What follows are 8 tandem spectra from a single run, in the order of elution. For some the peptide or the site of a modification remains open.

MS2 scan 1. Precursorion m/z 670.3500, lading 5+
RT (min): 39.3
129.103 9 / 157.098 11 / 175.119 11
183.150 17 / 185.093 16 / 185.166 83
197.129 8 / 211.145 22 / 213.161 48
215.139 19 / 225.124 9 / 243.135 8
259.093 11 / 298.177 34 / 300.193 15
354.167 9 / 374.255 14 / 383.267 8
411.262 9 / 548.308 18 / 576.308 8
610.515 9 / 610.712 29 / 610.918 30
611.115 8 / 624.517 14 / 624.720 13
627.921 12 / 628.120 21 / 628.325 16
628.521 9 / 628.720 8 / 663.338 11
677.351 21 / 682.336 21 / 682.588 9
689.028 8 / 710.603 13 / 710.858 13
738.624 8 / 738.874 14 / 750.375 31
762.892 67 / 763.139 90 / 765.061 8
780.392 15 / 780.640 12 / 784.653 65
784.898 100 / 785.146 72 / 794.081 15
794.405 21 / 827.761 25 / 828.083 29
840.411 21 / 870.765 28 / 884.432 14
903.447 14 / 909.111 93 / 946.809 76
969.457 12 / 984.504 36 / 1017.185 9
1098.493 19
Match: IVSPLIDETSQTGGTGQRRSSLNSISSSDAKR, 0.90
Fragment matches:
- y_26+++, 909.111
- a_2, 185.166
- y_27+++, 946.809
- b_2, 213.161
- y_28+++, 984.504
- internal-SPL, 298.177
- y_7, 750.375
- y_29^5 iso2, 610.918
- y_29^5 iso1, 610.712
- y_25+++, 870.765
- y_24+++, 827.761
- y_30^5 iso1, 628.120
- y_30^5 iso2, 628.325
- b_3, 300.193
- y_23+++, 794.081
- y_3, 374.255
- y_30^5, 627.921
- y_6, 663.338
- y_1, 175.119
- internal-SPLI, 411.262
- y_29^5, 610.515
- y_30^5 iso3, 628.521
- y_29^5 iso3, 611.115
- y_22+++, 765.061
- y_5, 576.308

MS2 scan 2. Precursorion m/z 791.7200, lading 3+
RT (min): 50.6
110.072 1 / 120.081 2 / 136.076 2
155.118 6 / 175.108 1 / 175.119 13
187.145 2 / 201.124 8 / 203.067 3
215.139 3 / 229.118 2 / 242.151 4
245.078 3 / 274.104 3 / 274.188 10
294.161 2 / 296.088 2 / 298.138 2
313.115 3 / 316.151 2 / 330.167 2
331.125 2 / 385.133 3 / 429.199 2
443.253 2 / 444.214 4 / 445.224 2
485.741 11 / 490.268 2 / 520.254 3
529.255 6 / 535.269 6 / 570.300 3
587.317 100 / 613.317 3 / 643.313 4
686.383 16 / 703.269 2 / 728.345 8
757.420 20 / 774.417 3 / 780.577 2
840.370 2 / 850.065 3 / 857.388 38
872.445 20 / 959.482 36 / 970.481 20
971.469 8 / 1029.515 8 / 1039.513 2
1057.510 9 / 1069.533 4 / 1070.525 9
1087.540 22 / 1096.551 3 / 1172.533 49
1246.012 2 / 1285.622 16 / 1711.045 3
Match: [Acetyl]-LLDTEDELSDIQSDAVPSEVR, 0.99
Fragment matches:
- y_5, 587.317
- y_9, 959.482
- y_10, 1087.540
- y_7, 757.420
- y_8, 872.445
- y_6, 686.383
- y_1, 175.119
- y_2, 274.188
- internal-LS, 201.124
- y_10-H2O++, 535.269
- internal-IQ, 242.151
- y_10-H2O, 1069.533
- internal-SDIQ, 444.214
- internal-SDA, 274.104
- internal-ED, 245.078
- internal-SD, 203.067
- internal-QSD-H2O, 313.115
- internal-LSD, 316.151
- b_7-H2O, 840.370
- internal-QSD, 331.125
- y_5++, 294.161
- internal-LDT, 330.167
- internal-LSD-H2O, 298.138
- y_4, 490.268
- internal-LD, 229.118

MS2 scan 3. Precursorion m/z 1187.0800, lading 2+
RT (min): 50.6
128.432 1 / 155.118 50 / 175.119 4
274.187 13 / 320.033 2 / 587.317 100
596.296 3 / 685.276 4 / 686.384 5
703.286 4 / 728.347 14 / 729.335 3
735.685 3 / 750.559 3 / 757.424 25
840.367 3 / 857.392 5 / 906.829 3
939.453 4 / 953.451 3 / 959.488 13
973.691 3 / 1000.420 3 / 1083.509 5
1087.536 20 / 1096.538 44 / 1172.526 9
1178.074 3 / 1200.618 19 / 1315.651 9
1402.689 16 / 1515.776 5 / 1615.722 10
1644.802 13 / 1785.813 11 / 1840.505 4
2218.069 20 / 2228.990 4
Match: [Acetyl]-LLDTEDELSDIQSDAVPSEVR, 0.90
Fragment matches:
- y_5, 587.317
- y_7, 757.424
- y_10, 1087.536
- y_20, 2218.069
- y_11, 1200.618
- y_13, 1402.689
- y_2, 274.187
- y_9, 959.488
- y_15, 1644.802
- y_12, 1315.651
- y_14, 1515.776
- y_6, 686.384
- y_1, 175.119
- parent-H2O++, 1178.074
- b_6, 729.335
- b_7-H2O, 840.367
- b_8-H2O, 953.451
- b_5-H2O, 596.296

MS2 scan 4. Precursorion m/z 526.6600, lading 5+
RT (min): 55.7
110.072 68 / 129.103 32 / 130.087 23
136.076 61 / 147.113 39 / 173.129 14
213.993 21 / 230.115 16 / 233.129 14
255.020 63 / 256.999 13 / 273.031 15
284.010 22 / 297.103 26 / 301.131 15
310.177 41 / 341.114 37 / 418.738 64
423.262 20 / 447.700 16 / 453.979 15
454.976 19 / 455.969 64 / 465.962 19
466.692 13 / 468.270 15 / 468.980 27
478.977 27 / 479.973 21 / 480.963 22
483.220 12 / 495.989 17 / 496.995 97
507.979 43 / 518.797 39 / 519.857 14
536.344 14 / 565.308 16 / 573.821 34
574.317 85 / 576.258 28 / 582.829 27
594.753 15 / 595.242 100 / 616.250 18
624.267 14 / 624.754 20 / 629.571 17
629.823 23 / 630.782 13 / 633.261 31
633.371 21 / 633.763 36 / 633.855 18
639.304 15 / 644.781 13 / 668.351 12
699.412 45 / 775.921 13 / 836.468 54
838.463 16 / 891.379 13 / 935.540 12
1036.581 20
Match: N[Deamidated]PYHNLMHAADVTQTVHYLLYK, 0.60; else NPYHN[Deamidated]LMHAADVTQTVHYLLYK, 0.20; else NPYHNLMHAADVTQTVHYLLYK as its M+1 isotope, 0.05
Fragment matches for the leading candidate:
- y_9-NH3++, 574.317
- H immonium, 110.072
- y_6++, 418.738
- Y immonium, 136.076
- y_6, 836.468
- y_5, 699.412
- y_2, 310.177
- y_1, 147.113
- y_8++, 518.797
- b_11++ iso1, 633.763
- y_9-H2O++, 573.821
- y_1-H2O, 129.103
- b_11++, 633.261
- y_9++, 582.829
- y_1-NH3, 130.087
- b_11-NH3++, 624.754
- y_8, 1036.581
- y_3, 423.262
- internal-TQ, 230.115
- internal-YH, 301.131
- y_7++, 468.270
- y_4, 536.344
- b_11-H2O++, 624.267
- y_13++, 775.921
- y_17+++, 668.351
- y_7, 935.540

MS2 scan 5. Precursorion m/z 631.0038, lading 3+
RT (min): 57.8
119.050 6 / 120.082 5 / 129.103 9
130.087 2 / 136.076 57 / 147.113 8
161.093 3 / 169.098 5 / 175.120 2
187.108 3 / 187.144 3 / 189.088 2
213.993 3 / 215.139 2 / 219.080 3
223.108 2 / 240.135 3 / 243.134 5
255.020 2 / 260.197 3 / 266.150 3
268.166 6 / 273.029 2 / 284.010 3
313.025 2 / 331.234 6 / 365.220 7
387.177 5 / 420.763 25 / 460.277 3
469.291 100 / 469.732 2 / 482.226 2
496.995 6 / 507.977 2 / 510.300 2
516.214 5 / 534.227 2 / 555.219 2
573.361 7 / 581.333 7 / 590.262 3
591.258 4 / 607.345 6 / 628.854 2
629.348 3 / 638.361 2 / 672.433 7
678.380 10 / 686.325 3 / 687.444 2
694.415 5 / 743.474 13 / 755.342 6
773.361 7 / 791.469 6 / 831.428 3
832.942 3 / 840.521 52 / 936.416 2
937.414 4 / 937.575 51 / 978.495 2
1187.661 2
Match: TSN[Deamidated]MVGLSYPPAVIEALK, 0.99
Fragment matches:
- y_9++, 469.291
- Y immonium, 136.076
- y_8, 840.521
- y_9, 937.575
- y_8++, 420.763
- y_7, 743.474
- y_1-H2O, 129.103
- y_1, 147.113
- internal-PAVIEA, 581.333
- y_6, 672.433
- b_8-H2O, 773.361
- internal-PPAV, 365.220
- y_5, 573.361
- internal-PPAVIE, 607.345
- y_3, 331.234
- internal-PAV, 268.166
- internal-IE, 243.134
- b_5-H2O, 516.214
- internal-PA, 169.098
- y_4, 460.277
- internal-PPA, 266.150
- y_2, 260.197
- b_7-H2O, 686.325
- a_2, 161.093
- y_1-NH3, 130.087
- internal-IE-CO, 215.139
- b_9-H2O, 936.416
- y_11, 1187.661
- b_5, 534.227
- b_2, 189.088

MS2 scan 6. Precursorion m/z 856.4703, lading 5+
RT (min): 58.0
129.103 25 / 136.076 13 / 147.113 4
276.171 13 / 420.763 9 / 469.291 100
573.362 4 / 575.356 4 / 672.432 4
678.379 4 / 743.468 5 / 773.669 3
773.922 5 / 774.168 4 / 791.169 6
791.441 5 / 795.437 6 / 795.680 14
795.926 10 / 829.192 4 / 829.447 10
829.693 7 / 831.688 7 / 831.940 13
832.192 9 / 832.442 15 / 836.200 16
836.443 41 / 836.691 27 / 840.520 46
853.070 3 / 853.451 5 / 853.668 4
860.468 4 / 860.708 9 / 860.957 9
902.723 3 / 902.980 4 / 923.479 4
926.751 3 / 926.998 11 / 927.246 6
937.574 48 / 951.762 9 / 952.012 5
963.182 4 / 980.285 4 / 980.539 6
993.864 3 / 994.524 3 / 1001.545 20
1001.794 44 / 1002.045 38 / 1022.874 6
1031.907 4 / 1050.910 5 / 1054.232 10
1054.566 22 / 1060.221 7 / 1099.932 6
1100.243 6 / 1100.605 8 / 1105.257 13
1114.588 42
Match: FKSIVHAVQAGIFVERMYRRTSNMVGLSYPPAVIEALK, 0.60
Fragment matches:
- y_9++, 469.291
- y_9, 937.574
- y_8, 840.520
- b_29+++, 1114.588
- y_1-H2O, 129.103
- b_2, 276.171
- Y immonium, 136.076
- y_8++, 420.763
- y_7, 743.468
- b_5, 575.356
- y_6, 672.432
- y_1, 147.113
- y_5, 573.362
- parent-NH3^5, 853.070

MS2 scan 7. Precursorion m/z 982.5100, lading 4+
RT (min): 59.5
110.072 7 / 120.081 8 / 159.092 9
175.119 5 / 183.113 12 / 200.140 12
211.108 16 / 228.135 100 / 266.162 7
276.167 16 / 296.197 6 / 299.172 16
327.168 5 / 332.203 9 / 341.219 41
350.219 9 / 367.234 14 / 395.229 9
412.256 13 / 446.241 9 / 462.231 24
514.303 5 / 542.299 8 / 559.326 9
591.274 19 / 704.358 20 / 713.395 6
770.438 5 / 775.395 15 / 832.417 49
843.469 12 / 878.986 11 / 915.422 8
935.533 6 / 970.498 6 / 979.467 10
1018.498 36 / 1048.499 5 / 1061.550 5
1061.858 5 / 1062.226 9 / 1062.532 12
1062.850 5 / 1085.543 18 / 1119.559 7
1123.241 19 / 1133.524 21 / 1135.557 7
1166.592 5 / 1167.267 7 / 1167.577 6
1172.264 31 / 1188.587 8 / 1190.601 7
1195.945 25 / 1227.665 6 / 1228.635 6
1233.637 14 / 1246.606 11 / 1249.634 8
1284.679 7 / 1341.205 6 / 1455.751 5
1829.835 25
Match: LNLAFIANLFNRYPALHKPENQDIDWGALEGETR as its M+1 isotope, 0.80; else LNLAFIAN[Deamidated]LFNRYPALHKPENQDIDWGALEGETR, 0.05; else LNLAFIANLFN[Deamidated]RYPALHKPENQDIDWGALEGETR, 0.05
Fragment matches for the leading candidate:
- b_2, 228.135
- y_8, 832.417
- b_3, 341.219
- y_9, 1018.498
- y_30+++, 1172.264
- y_16, 1829.835
- y_31+++, 1195.945
- y_4, 462.231
- y_10, 1133.524
- y_6, 704.358
- y_29+++, 1123.241
- y_5, 591.274
- y_28+++, 1085.543
- internal-NLA, 299.172
- b_2-NH3, 211.108
- y_2, 276.167
- y_7, 775.395
- y_32+++, 1233.637
- b_4, 412.256
- a_2, 200.140
- y_11, 1246.606
- y_17++, 979.467
- internal-NLAF, 446.241
- b_5, 559.326
- W immonium, 159.092
- b_4-NH3, 395.229
- F immonium, 120.081
- b_5-NH3, 542.299
- y_21++, 1188.587
- y_16++, 915.422
- H immonium, 110.072
- internal-HK, 266.162
- y_1, 175.119
- y_27+++, 1061.858

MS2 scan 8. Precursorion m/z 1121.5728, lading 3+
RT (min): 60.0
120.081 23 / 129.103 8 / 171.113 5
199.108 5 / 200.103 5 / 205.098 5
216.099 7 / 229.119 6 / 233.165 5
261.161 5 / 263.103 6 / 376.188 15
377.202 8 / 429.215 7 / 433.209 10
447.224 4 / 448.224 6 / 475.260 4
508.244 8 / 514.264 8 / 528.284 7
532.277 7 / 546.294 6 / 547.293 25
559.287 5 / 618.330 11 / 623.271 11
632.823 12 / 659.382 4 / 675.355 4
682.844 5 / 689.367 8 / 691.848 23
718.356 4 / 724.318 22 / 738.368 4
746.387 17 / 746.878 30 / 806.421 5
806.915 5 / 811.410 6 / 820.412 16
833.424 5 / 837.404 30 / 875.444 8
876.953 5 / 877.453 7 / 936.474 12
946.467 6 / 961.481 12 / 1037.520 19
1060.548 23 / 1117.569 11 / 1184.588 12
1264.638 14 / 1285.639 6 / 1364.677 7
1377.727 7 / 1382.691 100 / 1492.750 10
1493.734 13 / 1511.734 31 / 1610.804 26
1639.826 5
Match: KSTMVAQSQVGFIDFIVEPTFTVLTDMTEK, 0.99
Fragment matches:
- y_12, 1382.691
- y_13, 1511.734
- y_7, 837.404
- b_14++, 746.878
- y_14, 1610.804
- b_5, 547.293
- y_12++, 691.848
- b_10, 1060.548
- F immonium, 120.081
- y_6, 724.318
- y_9, 1037.520
- b_7, 746.387
- b_15++, 820.412
- internal-FID, 376.188
- b_12, 1264.638
- b_12++, 632.823
- y_8, 936.474
- b_9, 961.481
- y_10, 1184.588
- y_5, 623.271
- b_11, 1117.569
- b_6, 618.330
- internal-GFID, 433.209
- b_14, 1492.750
- y_4, 508.244
- b_13++, 689.367
- y_3, 377.202
- y_1-H2O, 129.103
- b_13, 1377.727
- internal-QS, 216.099
- b_16++ iso1, 877.453
- y_12-H2O, 1364.677
- internal-ID, 229.119
- y_11, 1285.639
- internal-DF, 263.103
- b_15-H2O++, 811.410
- b_4, 448.224
- internal-PTFTV, 546.294
- b_16++, 876.953
- internal-GF, 205.098
- internal-FI-CO, 233.165
- b_15, 1639.826
- b_8, 833.424
- b_2-NH3, 199.108
- internal-AQ, 200.103
- internal-VA, 171.113
- internal-FI, 261.161
- b_11++, 559.287
- y_12-H2O++, 682.844
- b_14-NH3++, 738.368
- internal-PTFT, 447.224
- internal-PTFTVL, 659.382
- internal-DFIV, 475.260

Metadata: Organism: Homo sapiens. Proteins were digested with trypsin. Fragmentation: HCD.